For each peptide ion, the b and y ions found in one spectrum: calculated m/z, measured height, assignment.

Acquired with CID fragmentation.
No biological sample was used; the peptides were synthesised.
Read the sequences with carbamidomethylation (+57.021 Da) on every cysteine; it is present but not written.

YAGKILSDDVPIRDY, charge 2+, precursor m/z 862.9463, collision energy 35
BEGIN PEAKS
292.129 1 b3
297.108 1 y2
367.216 2 b7^2
420.224 10 b4
439.224 1 y7^2
453.209 7 y3
482.243 3 b9^2
531.777 1 b10^2
533.308 26 b5
540.254 1 y9^2
566.293 2 y4
580.303 1 b11^2
646.392 26 b6
653.338 1 y11^2
663.346 100 y5
714.896 14 b13^2
717.385 7 y12^2
733.424 8 b7
745.896 24 y13^2
762.414 62 y6
772.409 25 b14^2
781.415 11 y14^2
848.451 13 b8
877.441 26 y7
963.478 30 b9
992.468 18 y8
1062.547 53 b10
1079.500 54 y9
1159.599 1 b11
1192.584 74 y10
1272.683 6 b12
1305.668 42 y11
1428.785 1 b13
1433.763 1 y12
1490.785 2 y13
1543.812 1 b14
1561.822 1 y14
END PEAKS

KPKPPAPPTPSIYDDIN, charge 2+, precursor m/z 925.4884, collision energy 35
BEGIN PEAKS
354.250 8 b3
407.253 1 b8^2
451.303 1 b4
457.777 1 b9^2
476.199 1 y4
506.303 1 b10^2
548.355 1 b5
549.819 1 b11^2
606.361 5 b12^2
619.393 48 b6
639.262 6 y5
687.893 11 b13^2
716.445 3 b7
745.406 100 b14^2
752.346 1 y6
813.498 63 b8
839.378 1 y7
861.441 86 y16^2
914.546 17 b9
936.431 6 y8
1011.599 1 b10
1037.479 2 y9
1098.631 4 b11
1134.531 3 y10
1211.715 24 b12
1231.584 67 y11
1302.621 1 y12
1374.778 7 b13
1399.674 2 y13
1489.805 4 b14
1496.727 40 y14
1604.832 3 b15
1624.822 35 y15
1717.916 1 b16
1721.875 1 y16
END PEAKS

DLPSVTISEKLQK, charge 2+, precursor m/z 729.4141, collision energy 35
BEGIN PEAKS
229.118 1 b2
275.171 1 y2
326.171 1 b3
366.716 1 y6^2
388.255 2 y3
413.203 1 b4
423.258 1 y7^2
473.782 1 y8^2
512.271 1 b5
516.350 4 y4
523.316 2 y9^2
566.832 2 y10^2
592.332 1 b11^2
613.319 1 b6
615.359 100 y11^2
645.393 3 y5
656.361 1 b12^2
671.901 18 y12^2
732.425 2 y6
813.435 1 b8
845.509 7 y7
942.478 1 b9
946.557 21 y8
1045.625 3 y9
1070.573 1 b10
1132.657 3 y10
1183.657 2 b11
1229.710 5 y11
1311.715 2 b12
END PEAKS

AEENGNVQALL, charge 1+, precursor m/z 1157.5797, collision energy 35
BEGIN PEAKS
330.130 1 b3
444.173 4 b4
444.282 4 y4
501.194 1 b5
543.350 3 y5
615.237 5 b6
657.393 1 y6
714.305 25 b7
714.414 25 y7
828.457 5 y8
842.364 6 b8
913.401 32 b9
957.500 6 y9
1026.485 100 b10
END PEAKS

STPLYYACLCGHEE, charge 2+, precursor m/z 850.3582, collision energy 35
BEGIN PEAKS
277.103 1 y2
286.140 1 b3
399.224 2 b4
414.162 1 y3
471.183 4 y4
488.187 1 y8^2
562.287 2 b5
631.214 9 y5
651.250 1 y10^2
712.310 1 b12^2
725.350 2 b6
744.298 5 y6
756.318 100 y12^2
776.832 5 b13^2
796.388 3 b7
806.842 2 y13^2
904.329 9 y7
956.418 1 b8
975.366 15 y8
1069.502 3 b9
1138.429 18 y9
1229.533 4 b10
1286.554 1 b11
1301.493 7 y10
1414.577 1 y11
1423.613 1 b12
1511.629 2 y12
1552.656 1 b13
1612.677 1 y13
END PEAKS

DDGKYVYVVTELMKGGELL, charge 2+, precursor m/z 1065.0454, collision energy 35
BEGIN PEAKS
374.229 2 y3
416.178 4 b4
431.250 2 y4
488.271 3 y5
495.270 1 y9^2
520.258 1 b9^2
579.241 15 b5
595.328 2 y11^2
616.366 26 y6
635.304 2 b11^2
678.309 25 b6
726.394 8 y13^2
747.407 18 y7
757.366 3 b13^2
821.413 9 b14^2
841.373 26 b7
849.924 5 b15^2
857.460 9 y15^2
860.491 23 y8
878.435 18 b16^2
921.508 7 y16^2
940.441 35 b8
942.956 40 b17^2
950.018 53 y17^2
989.534 20 y9
999.498 100 b18^2
1007.532 68 y18^2
1039.510 31 b9
END PEAKS

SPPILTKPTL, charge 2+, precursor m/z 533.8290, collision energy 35
BEGIN PEAKS
185.092 15 b2
233.150 2 y2
280.176 1 y5^2
282.145 6 b3
330.202 20 y3
336.718 1 y6^2
369.231 1 b7^2
393.260 1 y7^2
395.229 16 b4
417.758 1 b8^2
441.787 100 y8^2
458.297 19 y4
490.313 36 y9^2
508.313 28 b5
559.345 32 y5
609.361 17 b6
672.429 36 y6
737.456 17 b7
785.513 12 y7
834.508 1 b8
882.566 93 y8
935.556 4 b9
979.619 1 y9
END PEAKS

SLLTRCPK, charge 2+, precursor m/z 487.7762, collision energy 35
BEGIN PEAKS
147.113 1 y1
201.123 34 b2
244.166 14 y2
280.652 1 y4^2
286.182 1 b5^2
314.207 7 b3
331.176 8 y5^2
366.197 3 b6^2
387.718 100 y6^2
404.196 13 y3
414.723 1 b7^2
415.255 4 b4
444.260 25 y7^2
560.297 20 y4
571.356 17 b5
661.345 86 y5
731.387 35 b6
774.429 93 y6
828.440 1 b7
887.513 1 y7
END PEAKS

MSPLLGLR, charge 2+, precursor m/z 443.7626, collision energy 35
BEGIN PEAKS
175.119 1 y1
219.080 11 b2
229.658 1 y4^2
286.200 1 y5^2
288.203 1 y2
316.133 1 b3
334.726 100 y6^2
345.224 9 y3
378.242 2 y7^2
429.217 2 b4
458.309 4 y4
542.301 6 b5
571.393 1 y5
599.322 1 b6
668.445 34 y6
712.406 1 b7
755.477 6 y7
END PEAKS

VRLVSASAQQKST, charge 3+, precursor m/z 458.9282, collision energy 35
BEGIN PEAKS
185.134 1 b3^2
207.098 6 y2
232.129 1 y4^2
234.668 1 b4^2
256.177 1 b2
278.184 3 b5^2
296.158 8 y5^2
313.703 6 b6^2
331.677 8 y6^2
335.193 9 y3
357.219 14 b7^2
375.193 12 y7^2
392.737 35 b8^2
456.767 1 b9^2
463.251 3 y4
468.329 5 b4
503.762 1 y10^2
520.796 9 b10^2
555.361 4 b5
560.304 1 y11^2
584.844 44 b11^2
591.310 39 y5
626.398 12 b6
628.359 100 b12^2
638.354 1 y12^2
662.347 4 y6
713.430 13 b7
749.379 2 y7
784.468 6 b8
820.416 1 y8
907.448 1 y9
912.526 1 b9
1040.585 1 b10
END PEAKS

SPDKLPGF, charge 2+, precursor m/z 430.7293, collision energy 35
BEGIN PEAKS
166.086 13 y1
185.092 12 b2
223.108 4 y2
271.153 1 b5^2
281.173 1 y5^2
300.119 6 b3
320.160 46 y3
348.190 4 b7^2
387.213 100 y7^2
433.245 1 y4
541.298 32 b5
561.340 7 y5
638.351 5 b6
676.366 40 y6
695.372 18 b7
773.419 3 y7
END PEAKS